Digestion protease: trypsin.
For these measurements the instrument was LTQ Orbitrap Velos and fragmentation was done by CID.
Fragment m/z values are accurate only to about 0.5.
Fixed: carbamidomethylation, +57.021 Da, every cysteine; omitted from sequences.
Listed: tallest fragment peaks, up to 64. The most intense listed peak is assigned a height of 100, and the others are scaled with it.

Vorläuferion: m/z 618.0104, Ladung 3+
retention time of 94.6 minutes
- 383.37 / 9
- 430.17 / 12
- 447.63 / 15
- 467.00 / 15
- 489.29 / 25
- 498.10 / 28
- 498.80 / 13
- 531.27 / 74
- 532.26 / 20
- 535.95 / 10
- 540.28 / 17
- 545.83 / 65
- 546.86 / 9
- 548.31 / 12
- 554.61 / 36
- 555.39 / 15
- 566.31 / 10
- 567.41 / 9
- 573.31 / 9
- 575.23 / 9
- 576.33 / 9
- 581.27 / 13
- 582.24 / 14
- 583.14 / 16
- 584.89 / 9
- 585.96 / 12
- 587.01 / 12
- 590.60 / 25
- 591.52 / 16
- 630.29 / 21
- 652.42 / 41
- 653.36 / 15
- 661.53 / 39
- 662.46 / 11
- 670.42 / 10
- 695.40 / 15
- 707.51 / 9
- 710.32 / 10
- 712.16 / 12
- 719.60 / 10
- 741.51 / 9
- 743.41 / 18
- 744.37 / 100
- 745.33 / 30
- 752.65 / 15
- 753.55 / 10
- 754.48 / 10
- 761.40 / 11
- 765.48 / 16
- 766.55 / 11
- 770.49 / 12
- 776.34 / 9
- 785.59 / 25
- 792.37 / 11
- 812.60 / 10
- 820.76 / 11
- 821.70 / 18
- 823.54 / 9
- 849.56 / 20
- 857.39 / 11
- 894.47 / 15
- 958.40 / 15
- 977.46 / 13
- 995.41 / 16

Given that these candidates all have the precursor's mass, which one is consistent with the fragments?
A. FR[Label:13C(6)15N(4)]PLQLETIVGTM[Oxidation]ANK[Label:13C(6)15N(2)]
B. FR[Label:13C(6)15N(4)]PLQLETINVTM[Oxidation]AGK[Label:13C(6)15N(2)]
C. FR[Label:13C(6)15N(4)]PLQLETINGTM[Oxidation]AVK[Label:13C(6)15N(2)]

Best fit: B
Matches (b and y ions) = 13 for A, 19 for B and 14 for C.

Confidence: high
Interpreted peaks: {"y4": 430.17, "y5": 531.27, "y5 M+1": 532.26, "b9-H2O++": 545.83, "b9++": 554.61, "y6": 630.29, "b5": 652.42, "b5 M+1": 653.36, "b11++": 661.53, "y7": 744.37, "y7 M+1": 745.33, "b6": 765.48, "b13++": 785.59, "b15++": 849.56, "y8": 857.39, "b7": 894.47}